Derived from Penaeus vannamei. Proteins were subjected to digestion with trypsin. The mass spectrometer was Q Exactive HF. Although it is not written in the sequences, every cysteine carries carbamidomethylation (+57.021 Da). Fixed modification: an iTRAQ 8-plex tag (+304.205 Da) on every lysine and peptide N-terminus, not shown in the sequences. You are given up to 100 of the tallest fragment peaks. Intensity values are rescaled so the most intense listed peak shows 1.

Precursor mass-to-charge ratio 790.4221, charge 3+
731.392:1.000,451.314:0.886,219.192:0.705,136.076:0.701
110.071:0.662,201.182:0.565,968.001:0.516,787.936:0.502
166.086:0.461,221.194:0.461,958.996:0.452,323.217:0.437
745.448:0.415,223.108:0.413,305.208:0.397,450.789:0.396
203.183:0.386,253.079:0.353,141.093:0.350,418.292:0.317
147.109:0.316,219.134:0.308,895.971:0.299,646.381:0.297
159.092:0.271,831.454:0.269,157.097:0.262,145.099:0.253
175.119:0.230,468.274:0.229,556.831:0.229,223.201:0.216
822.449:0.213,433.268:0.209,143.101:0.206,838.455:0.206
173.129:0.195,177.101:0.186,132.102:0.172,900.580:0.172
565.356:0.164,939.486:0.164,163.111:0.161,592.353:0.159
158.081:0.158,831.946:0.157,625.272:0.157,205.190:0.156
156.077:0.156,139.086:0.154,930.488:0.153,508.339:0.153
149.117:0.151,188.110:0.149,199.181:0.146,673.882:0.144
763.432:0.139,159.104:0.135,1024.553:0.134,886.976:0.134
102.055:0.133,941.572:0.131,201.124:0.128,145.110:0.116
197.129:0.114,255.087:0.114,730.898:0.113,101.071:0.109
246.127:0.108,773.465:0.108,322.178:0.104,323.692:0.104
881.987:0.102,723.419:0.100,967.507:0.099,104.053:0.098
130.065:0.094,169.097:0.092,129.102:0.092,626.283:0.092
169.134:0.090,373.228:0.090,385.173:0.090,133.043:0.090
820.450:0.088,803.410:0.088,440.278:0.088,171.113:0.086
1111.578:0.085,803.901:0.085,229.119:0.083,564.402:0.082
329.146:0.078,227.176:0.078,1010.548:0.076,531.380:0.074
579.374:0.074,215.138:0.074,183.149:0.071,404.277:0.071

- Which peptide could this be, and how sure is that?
  YKPDAYDLSESGLVGF, probability 0.99

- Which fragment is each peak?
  {"166.086": "y(1)", "223.108": "y(2)", "322.178": "y(3)", "468.274": "b(1)", "900.580": "b(2)", "450.789": "b(2)++", "556.831": "b(4)++", "592.353": "b(5)++", "673.882": "b(6)++", "731.392": "b(7)++", "787.936": "b(8)++", "831.454": "b(9)++", "895.971": "b(10)++", "939.486": "b(11)++", "968.001": "b(12)++", "1024.553": "b(13)++", "822.449": "b(9)-H2O++", "886.976": "b(10)-H2O++", "930.488": "b(11)-H2O++", "958.996": "b(12)-H2O++", "440.278": "a(1)", "102.055": "imm. E", "136.076": "imm. Y"}

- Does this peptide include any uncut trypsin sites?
  No missed cleavages.

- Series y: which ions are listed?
  y1, y2 and y3.